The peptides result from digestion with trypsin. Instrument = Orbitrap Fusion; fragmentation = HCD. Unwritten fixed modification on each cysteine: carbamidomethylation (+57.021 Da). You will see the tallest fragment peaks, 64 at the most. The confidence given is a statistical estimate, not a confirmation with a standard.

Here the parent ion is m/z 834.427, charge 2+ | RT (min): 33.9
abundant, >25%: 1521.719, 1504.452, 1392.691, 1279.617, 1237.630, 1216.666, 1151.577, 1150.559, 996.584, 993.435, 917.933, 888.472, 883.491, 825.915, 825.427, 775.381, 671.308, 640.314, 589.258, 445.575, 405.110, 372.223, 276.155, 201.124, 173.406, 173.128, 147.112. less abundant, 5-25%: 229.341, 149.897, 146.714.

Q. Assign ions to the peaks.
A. 147.11 (y1), 276.16 (y2), 640.31 (b10²⁺), 775.38 (b6), 825.43 (prec-H2O²⁺), 825.92 (prec-NH3²⁺), 888.47 (b7), 1150.56 (b9), 1279.62 (b10), 1392.69 (b11), 1521.72 (b12)

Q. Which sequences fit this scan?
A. RPYCVVLFDEIEK
Confidence: 99%
Alternative assignments: nothing close

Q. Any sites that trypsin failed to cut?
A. Zero missed sites.

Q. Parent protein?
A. Chaperone protein ClpB (clpB, A0A0D8FVV8), residues 660 to 672.